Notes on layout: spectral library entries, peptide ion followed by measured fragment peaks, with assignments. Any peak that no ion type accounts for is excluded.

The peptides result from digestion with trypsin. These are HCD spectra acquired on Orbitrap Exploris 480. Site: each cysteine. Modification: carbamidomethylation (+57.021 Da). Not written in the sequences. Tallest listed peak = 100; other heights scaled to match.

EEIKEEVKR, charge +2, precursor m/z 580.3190
175.119 45 y1
231.098 21 a2
241.082 14 b2-H2O
242.187 11 internal-IK
259.093 52 b2
303.214 7 y2
354.166 2 b3-H2O
386.222 6 y6-NH3(2+)
394.735 32 y6(2+)
402.282 12 y3
451.277 44 y7(2+)
506.793 15 y8-H2O(2+)
515.797 8 y8(2+)
531.325 32 y4
571.314 100 precursor-H2O(2+)
611.303 7 b5-H2O
629.312 4 b5
642.357 6 y5-H2O
643.345 4 y5-NH3
660.367 95 y5
740.345 3 b6-H2O
758.355 4 b6
771.434 4 y6-NH3
788.462 75 y6
839.414 3 b7-H2O
884.527 2 y7-NH3
901.546 28 y7
ID confidence: confident, 99%